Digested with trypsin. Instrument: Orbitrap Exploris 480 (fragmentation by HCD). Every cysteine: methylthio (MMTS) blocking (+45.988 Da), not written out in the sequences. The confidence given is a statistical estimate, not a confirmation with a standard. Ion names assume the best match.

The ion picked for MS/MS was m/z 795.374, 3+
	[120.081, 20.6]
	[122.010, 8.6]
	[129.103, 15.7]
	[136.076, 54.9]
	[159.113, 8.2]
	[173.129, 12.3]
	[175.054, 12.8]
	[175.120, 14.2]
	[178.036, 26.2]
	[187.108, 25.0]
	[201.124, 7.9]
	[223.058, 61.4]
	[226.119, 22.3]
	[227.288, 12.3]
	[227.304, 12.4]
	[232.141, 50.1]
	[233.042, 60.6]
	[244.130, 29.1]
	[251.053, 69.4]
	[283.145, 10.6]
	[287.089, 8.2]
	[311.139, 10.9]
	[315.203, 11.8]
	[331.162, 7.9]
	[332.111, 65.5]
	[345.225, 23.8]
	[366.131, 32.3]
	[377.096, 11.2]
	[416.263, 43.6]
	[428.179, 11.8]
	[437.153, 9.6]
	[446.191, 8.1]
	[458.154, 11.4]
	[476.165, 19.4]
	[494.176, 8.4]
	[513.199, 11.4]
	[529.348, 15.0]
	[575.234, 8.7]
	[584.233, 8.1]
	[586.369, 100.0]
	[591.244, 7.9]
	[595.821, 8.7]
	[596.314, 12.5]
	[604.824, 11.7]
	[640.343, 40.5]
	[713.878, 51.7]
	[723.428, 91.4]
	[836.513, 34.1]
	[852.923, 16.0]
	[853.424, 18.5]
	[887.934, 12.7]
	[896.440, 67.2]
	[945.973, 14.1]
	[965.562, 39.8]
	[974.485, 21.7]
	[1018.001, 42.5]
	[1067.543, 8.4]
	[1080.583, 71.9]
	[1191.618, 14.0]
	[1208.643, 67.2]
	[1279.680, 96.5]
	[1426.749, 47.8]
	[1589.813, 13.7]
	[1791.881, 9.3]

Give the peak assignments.
175.12 y1
232.14 y2
345.23 y3
416.26 y4
529.35 y5
586.37 y6
723.43 y7
836.51 y8
965.56 y9
1080.58 y10
1208.64 y11
604.82 y11++
1279.68 y12
640.34 y12++
1426.75 y13
713.88 y13++
1589.81 y14
852.92 y15++
1791.88 y16
896.44 y16++
945.97 y17++
974.49 y18++
1018.00 y19++
1067.54 y20++
251.05 b2
437.15 b4
494.18 b5
1191.62 y11-NH3
595.82 y11-H2O++
596.31 y11-NH3++
887.93 y16-NH3++
233.04 b2-H2O
332.11 b3-H2O
476.17 b5-H2O
575.23 b6-H2O
122.01 a1
223.06 a2
159.11 internal VS-CO
173.13 internal TV-CO
187.11 internal VS
201.12 internal TV
226.12 internal VSG-H2O
244.13 internal VSG
283.15 internal YF-CO
311.14 internal YF
331.16 internal SGVS
366.13 internal SDY
513.20 internal SDYF
120.08 imm. F
136.08 imm. Y
853.42 y15++ iso1

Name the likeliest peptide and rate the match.
CTVSGVSDYFAQDELHGLAIGR - 99%

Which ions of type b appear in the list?
b2, b4 and b5.

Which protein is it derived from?
Methylcrotonoyl-CoA carboxylase beta chain, mitochondrial (MCCB, Q9LDD8), residues 285 to 306 (other genes whose proteins hold it: 1).

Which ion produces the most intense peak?
The identity of the m/z 586.369 peak is y6: the last 6 residues (GLAIGR), charge 1+.